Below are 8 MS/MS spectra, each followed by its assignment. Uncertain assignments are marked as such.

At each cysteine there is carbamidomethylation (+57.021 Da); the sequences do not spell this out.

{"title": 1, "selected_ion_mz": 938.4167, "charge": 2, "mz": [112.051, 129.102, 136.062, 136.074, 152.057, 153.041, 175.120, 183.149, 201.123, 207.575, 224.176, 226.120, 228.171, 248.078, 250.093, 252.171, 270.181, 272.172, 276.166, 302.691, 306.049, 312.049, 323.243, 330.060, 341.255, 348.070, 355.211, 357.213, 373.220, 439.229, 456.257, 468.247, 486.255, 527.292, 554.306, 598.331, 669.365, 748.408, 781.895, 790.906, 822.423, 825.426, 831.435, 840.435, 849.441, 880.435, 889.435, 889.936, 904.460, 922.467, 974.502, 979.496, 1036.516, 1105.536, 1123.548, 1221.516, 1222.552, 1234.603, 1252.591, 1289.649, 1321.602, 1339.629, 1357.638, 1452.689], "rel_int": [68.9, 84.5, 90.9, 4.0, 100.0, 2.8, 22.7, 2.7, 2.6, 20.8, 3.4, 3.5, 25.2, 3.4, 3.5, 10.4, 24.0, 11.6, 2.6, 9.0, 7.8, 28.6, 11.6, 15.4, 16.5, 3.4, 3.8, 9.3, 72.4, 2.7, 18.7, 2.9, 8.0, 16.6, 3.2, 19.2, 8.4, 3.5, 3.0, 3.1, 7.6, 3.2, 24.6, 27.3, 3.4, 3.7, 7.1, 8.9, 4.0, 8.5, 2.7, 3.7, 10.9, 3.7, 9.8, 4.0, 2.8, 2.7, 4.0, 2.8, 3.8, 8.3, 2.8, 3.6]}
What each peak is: 175.120 = y1, 228.171 = b2, 276.166 = y2, 323.243 = b3-H2O, 341.255 = b3, 355.211 = y3-H2O, 373.220 = y3, 456.257 = y4-H3PO4, 527.292 = y5-H3PO4, 598.331 = y6-H3PO4, 669.365 = y7-H3PO4, 889.435 = precursor-H3PO4 2+, 889.936 = precursor-H3PO4 2+ M+1
Ranking:
* VKLSES[+79.9663]GGPSSAAAT[+79.9663]PTR, speculative, 30%
* VKLS[+79.9663]ESGGPSSAAAT[+79.9663]PTR, speculative, 25%
* VKLSESGGPSS[+79.9663]AAAT[+79.9663]PTR, speculative, 25%
* VKLSESGGPS[+79.9663]SAAAT[+79.9663]PTR, speculative, 20%
The site of the modification is ambiguous.
Precursor neutral mass: 1874.819 Da

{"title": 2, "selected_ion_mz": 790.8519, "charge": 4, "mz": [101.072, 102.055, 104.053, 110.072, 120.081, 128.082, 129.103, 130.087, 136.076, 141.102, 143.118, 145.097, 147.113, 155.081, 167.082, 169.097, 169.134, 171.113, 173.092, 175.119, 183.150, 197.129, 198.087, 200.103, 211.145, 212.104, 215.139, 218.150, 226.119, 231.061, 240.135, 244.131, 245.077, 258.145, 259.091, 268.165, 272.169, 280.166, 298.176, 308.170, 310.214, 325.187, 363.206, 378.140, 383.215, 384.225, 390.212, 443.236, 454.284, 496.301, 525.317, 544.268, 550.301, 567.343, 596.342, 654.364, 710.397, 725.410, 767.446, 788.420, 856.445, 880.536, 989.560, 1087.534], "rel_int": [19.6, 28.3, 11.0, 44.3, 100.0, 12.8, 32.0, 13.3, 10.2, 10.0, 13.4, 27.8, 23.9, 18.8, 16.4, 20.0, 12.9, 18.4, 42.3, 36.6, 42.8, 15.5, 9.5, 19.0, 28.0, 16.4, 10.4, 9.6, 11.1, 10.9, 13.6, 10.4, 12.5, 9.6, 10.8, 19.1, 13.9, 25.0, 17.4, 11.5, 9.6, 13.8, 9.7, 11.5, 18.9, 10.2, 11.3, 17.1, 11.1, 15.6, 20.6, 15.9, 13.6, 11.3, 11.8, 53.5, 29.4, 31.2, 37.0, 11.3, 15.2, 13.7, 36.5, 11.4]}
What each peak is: 101.072 = imm(Q), 104.053 = imm(M), 110.072 = imm(H), 120.081 = imm(F), 145.097 = a2, 155.081 = b2-H2O, 173.092 = b2, 175.119 = y1, 226.119 = b3-H2O, 244.131 = b3, 280.166 = int(PIS-H2O), 298.176 = int(PIS), 363.206 = y7 2+, 378.140 = int(S[+79.9663]PI), 383.215 = y3, 496.301 = y4, 550.301 = y5-NH3, 567.343 = y5, 654.364 = y6, 725.410 = y7, 856.445 = y8
Ranking:
* TAAQFSVS[+79.9663]PSTFQS[+79.9663]PISSSSFMASALAHR, speculative, 30%
* TAAQFS[+79.9663]VSPSTFQS[+79.9663]PISSSSFMASALAHR, speculative, 10%
* TAAQFS[+79.9663]VS[+79.9663]PSTFQSPISSSSFMASALAHR, speculative, 5%
The site of the modification is ambiguous.
Precursor neutral mass: 3159.378 Da

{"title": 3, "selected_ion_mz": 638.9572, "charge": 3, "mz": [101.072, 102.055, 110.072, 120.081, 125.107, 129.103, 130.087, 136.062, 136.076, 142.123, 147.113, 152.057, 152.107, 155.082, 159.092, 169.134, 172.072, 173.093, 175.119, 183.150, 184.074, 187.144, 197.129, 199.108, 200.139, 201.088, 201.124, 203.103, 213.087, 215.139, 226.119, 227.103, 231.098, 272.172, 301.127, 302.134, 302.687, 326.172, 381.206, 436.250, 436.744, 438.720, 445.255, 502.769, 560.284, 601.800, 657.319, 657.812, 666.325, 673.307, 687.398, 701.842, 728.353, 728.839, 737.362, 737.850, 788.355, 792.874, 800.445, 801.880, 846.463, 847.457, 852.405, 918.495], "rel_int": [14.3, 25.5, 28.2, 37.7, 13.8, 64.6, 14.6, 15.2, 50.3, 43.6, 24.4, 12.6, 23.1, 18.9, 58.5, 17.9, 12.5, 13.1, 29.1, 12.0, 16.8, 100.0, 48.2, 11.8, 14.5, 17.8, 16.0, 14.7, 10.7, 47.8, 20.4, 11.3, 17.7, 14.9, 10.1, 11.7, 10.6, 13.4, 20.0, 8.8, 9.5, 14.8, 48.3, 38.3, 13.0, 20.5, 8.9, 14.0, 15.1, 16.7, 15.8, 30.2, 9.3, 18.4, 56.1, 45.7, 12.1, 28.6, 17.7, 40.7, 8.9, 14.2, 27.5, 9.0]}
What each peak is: 102.055 = imm(E), 120.081 = imm(F), 129.103 = y1-H2O, 130.087 = y1-NH3, 147.113 = y1, 187.144 = a2, 197.129 = b2-H2O, 215.139 = b2, 302.134 = int(TEA), 326.172 = b3-H2O, 436.250 = y7-H2O 2+, 436.744 = y7-NH3 2+, 445.255 = y7 2+, 502.769 = y8 2+, 560.284 = y9 2+, 601.800 = y10-H3PO4 2+, 666.325 = y11-H3PO4 2+, 701.842 = y12-H3PO4 2+, 737.362 = y13-H3PO4 2+, 801.880 = y14-H3PO4 2+, 852.405 = y15-H3PO4 2+
Ranking:
* LTEAAET[+79.9663]DDGERRPFK, firm, 99%
Share of listed intensity explained: 46%
Backbone bonds with an ion: 5 of 15
Precursor neutral mass: 1913.850 Da

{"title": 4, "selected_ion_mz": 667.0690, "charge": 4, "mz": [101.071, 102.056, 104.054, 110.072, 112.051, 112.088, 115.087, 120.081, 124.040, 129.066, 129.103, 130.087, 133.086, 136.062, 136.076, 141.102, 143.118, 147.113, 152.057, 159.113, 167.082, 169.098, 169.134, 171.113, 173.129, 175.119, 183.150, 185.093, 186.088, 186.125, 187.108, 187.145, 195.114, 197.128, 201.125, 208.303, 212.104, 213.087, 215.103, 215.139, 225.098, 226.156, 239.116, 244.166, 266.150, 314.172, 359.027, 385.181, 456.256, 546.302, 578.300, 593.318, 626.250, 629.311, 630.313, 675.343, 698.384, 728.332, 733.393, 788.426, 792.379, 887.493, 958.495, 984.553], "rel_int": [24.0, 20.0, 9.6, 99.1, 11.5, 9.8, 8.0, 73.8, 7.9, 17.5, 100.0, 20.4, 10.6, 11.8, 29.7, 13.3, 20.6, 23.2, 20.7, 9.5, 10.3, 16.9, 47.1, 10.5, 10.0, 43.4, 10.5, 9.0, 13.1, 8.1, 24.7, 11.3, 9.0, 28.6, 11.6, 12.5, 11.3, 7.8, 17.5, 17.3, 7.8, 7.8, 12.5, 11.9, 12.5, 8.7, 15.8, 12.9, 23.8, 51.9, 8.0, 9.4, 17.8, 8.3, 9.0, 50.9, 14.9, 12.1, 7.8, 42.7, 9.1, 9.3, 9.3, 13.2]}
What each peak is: 101.071 = imm(Q), 102.056 = imm(E), 104.054 = imm(M), 110.072 = imm(H), 112.088 = imm(R-NH3), 136.076 = imm(Y), 175.119 = y1, 546.302 = y5, 626.250 = b7-H3PO4, 675.343 = y6, 728.332 = b14-H3PO4 2+, 788.426 = y7, 792.379 = b15-H3PO4 2+, 887.493 = y8, 984.553 = y9
Ranking:
* SSTHSGS[+79.9663]PYGQRPMKPVIEGQVSR, speculative, 35%
* S[+79.9663]STHSGSPYGQRPMKPVIEGQVSR, speculative, 20%
* SSTHS[+79.9663]GSPYGQRPMKPVIEGQVSR, speculative, 10%
* SS[+79.9663]THSGSPYGQRPMKPVIEGQVSR, speculative, 10%
The site of the modification is ambiguous.
Precursor neutral mass: 2664.247 Da

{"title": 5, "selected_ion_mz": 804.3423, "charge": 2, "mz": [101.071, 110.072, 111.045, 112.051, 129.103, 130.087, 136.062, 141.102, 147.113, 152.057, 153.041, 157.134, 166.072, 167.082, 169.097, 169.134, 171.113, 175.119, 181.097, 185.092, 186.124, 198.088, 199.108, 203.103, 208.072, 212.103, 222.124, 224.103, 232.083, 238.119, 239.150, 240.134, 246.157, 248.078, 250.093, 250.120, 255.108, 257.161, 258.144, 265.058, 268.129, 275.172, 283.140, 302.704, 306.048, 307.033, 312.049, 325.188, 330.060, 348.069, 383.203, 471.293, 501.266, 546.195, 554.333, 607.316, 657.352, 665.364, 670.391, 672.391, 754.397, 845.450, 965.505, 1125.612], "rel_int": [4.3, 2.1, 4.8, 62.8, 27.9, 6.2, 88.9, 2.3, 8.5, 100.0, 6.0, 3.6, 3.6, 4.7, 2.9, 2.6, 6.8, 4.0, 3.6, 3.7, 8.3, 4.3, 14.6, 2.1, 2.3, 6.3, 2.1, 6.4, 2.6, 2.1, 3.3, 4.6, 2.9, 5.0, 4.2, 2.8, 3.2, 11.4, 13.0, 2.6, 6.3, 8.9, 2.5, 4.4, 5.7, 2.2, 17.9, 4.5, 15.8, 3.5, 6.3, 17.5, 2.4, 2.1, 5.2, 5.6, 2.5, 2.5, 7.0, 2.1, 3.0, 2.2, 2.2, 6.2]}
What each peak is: 101.071 = imm(Q), 129.103 = y1-H2O, 130.087 = y1-NH3, 147.113 = y1, 171.113 = a2, 181.097 = b2-H2O, 199.108 = b2, 257.161 = y2-H2O, 258.144 = y2-NH3, 268.129 = b3-H3PO4, 275.172 = y2, 471.293 = y4, 546.195 = b5-H2O, 554.333 = y5-H3PO4, 845.450 = y7-H3PO4
Ranking:
* TPS[+79.9663]PTTYQT[+79.9663]PVQK, good, 95%
Share of listed intensity explained: 23%
Backbone bonds with an ion: 4 of 12
Precursor neutral mass: 1606.670 Da

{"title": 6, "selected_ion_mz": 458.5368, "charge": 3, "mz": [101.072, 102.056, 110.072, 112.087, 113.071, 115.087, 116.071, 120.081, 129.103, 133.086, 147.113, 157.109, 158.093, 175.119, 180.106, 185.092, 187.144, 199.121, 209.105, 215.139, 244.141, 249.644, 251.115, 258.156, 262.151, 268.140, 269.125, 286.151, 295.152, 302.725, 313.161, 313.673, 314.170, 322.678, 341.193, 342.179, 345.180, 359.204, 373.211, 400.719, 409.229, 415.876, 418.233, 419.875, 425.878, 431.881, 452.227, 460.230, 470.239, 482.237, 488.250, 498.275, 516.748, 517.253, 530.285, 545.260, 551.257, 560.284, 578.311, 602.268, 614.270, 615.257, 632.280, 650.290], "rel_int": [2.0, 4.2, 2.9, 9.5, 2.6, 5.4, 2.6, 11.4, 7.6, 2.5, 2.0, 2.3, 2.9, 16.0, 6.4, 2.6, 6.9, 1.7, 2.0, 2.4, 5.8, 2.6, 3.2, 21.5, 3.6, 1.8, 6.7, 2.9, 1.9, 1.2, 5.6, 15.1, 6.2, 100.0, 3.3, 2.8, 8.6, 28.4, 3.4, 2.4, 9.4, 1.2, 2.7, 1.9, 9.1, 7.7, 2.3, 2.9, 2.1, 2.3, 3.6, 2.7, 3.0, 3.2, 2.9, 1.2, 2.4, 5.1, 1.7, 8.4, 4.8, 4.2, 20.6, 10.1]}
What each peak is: 102.056 = imm(E), 112.087 = imm(R-NH3), 120.081 = imm(F), 157.109 = y1-H2O, 158.093 = y1-NH3, 175.119 = y1, 180.106 = y3 2+, 185.092 = int(PS), 244.141 = b2, 249.644 = y4-NH3 2+, 258.156 = y4 2+, 262.151 = y2, 268.140 = int(ER-H2O), 286.151 = int(ER), 313.161 = b3-H3PO4, 313.673 = y5-H2O 2+, 322.678 = y5 2+, 341.193 = y3-H2O, 342.179 = y3-NH3, 359.204 = y3, 425.878 = precursor-H3PO4 3+, 460.230 = b4-H3PO4, 470.239 = int(ERPS), 482.237 = y8 2+, 498.275 = y4-NH3, 516.748 = y9-H3PO4 2+, 517.253 = b5-H3PO4, 551.257 = b10-H3PO4 2+, 632.280 = b6-H3PO4
Ranking:
* RSS[+79.9663]FGDERPSR, firm, 98%
Share of listed intensity explained: 68%
Backbone bonds with an ion: 7 of 10
Precursor neutral mass: 1372.589 Da

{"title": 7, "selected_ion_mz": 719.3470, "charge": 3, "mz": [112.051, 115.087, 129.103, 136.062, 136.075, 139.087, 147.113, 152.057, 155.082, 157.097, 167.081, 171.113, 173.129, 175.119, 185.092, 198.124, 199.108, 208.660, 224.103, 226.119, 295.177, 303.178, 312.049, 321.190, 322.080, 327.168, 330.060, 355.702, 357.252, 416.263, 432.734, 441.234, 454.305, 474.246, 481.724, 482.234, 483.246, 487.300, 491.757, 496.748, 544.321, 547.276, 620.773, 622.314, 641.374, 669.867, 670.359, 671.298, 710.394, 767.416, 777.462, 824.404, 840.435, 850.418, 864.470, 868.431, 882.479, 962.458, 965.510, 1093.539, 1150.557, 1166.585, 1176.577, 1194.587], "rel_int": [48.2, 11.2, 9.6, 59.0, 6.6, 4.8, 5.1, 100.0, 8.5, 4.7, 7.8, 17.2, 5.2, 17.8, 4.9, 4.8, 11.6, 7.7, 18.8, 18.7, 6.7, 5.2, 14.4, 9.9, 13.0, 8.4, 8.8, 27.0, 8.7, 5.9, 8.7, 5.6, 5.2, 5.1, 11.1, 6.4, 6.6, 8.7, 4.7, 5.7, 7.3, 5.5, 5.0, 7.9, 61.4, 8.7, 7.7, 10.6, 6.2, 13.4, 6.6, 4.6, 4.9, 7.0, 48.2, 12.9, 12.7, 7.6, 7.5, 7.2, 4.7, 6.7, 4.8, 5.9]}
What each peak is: 155.082 = int(PG), 157.097 = int(SP-CO), 167.081 = int(SP-H2O), 171.113 = a2, 175.119 = y1, 185.092 = int(SP), 198.124 = int(PQ-CO), 199.108 = b2, 226.119 = int(PQ), 303.178 = y2, 321.190 = y6 2+, 322.080 = int(PGS[+79.9663]), 327.168 = int(PQT), 355.702 = y7-H3PO4 2+, 416.263 = y3, 432.734 = y9-H3PO4 2+, 481.724 = y9 2+, 483.246 = b9 2+, 487.300 = y4, 544.321 = y5, 547.276 = b10 2+, 641.374 = y6, 710.394 = y7-H3PO4, 767.416 = y8-H3PO4, 840.435 = a8, 850.418 = b8-H2O, 864.470 = y9-H3PO4, 868.431 = b8, 965.510 = y10-H3PO4, 1093.539 = b10, 1176.577 = b11-H2O, 1194.587 = b11
Ranking:
* TPNNRPTSPQTPGS[+79.9663]PGALQR, firm, 99%
Share of listed intensity explained: 48%
Backbone bonds with an ion: 11 of 19
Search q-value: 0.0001
Precursor neutral mass: 2155.019 Da

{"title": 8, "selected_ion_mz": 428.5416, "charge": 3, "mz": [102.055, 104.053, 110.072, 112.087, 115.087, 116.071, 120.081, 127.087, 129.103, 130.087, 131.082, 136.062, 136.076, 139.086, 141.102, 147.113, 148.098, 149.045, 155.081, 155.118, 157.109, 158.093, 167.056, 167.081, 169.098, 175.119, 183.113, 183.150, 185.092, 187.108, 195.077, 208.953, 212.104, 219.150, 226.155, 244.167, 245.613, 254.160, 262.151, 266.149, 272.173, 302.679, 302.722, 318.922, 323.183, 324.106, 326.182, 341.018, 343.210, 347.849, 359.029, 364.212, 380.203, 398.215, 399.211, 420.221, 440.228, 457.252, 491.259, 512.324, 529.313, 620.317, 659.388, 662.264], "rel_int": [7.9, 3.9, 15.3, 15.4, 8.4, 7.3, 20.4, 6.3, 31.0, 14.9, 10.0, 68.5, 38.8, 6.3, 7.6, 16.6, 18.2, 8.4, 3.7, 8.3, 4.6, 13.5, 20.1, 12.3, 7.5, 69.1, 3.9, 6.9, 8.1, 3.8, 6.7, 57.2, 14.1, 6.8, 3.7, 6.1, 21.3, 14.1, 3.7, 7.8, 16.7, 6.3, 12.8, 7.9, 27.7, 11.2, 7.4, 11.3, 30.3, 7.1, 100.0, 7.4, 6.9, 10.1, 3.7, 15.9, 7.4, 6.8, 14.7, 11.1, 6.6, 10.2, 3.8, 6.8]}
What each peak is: 112.087 = imm(R-NH3), 157.109 = y1-H2O, 158.093 = y1-NH3, 175.119 = y1, 254.160 = b2, 262.151 = y2, 302.679 = y6 2+, 323.183 = b3-H3PO4, 420.221 = y4, 491.259 = y5, 662.264 = b6-H2O
Ranking:
* RPS[+79.9663]TASIASASR, tentative, 55%
* RPST[+79.9663]ASIASASR, speculative, 25%
* RPSTAS[+79.9663]IASASR, speculative, 20%
The site of the modification is ambiguous.
Precursor neutral mass: 1282.603 Da

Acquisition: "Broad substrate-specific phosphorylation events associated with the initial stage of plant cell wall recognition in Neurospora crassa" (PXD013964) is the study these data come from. Species of origin: Neurospora crassa. The enzyme used for digestion was trypsin. The experiment used Q Exactive as its mass spectrometer.